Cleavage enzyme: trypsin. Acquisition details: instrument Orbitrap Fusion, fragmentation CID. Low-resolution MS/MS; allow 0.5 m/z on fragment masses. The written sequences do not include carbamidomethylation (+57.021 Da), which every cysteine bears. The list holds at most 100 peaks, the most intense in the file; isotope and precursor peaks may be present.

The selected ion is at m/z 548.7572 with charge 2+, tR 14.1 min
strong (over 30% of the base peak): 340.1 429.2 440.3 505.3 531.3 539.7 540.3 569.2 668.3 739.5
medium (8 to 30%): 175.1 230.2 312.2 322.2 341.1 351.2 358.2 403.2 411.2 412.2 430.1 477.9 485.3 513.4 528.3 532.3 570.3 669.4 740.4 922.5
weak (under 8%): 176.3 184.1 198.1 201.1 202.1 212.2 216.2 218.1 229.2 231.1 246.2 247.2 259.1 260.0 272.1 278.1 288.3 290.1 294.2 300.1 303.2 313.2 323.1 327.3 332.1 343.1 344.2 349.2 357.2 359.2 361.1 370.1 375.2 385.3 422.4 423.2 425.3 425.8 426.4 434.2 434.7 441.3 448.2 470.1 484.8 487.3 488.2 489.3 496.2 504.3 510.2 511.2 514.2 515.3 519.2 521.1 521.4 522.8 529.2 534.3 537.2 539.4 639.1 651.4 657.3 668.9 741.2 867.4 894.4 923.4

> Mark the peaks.
175.1 y1 +R, 312.2 y2 +H, 440.3 y3 +Q, 569.2 y4 +E, 668.3 y5 +V, 739.5 y6 +A, 867.4 y7 +Q, 477.9 y8++ +S, 230.2 b2 +[+27.9949]-NS, 358.2 b3 +Q, 429.2 b4 +A, 528.3 b5 +V, 657.3 b6 +E, 922.5 b8 +QH, 294.2 y2-H2O, 423.2 y3-NH3, 651.4 y5-NH3, 212.2 b2-H2O, 340.1 b3-H2O, 411.2 b4-H2O, 510.2 b5-H2O, 511.2 b5-NH3, 539.7 precursor-H2O++, 359.2 b3 isotope, 430.1 b4 isotope, 441.3 y3 isotope, 529.2 b5 isotope, 570.3 y4 isotope, 740.4 y6 isotope, 923.4 b8 isotope

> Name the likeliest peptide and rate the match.
[+27.9949]-NSQAVEQHR
Certainty: high

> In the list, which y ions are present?
y1, y2, y3, y4, y5, y6, y7 and y8.

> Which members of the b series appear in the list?
b2, b3, b4, b5, b6 and b8.

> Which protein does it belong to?
Uncharacterized protein (AB1Y20_017598, A0AB34JKP4), residues 191 to 199.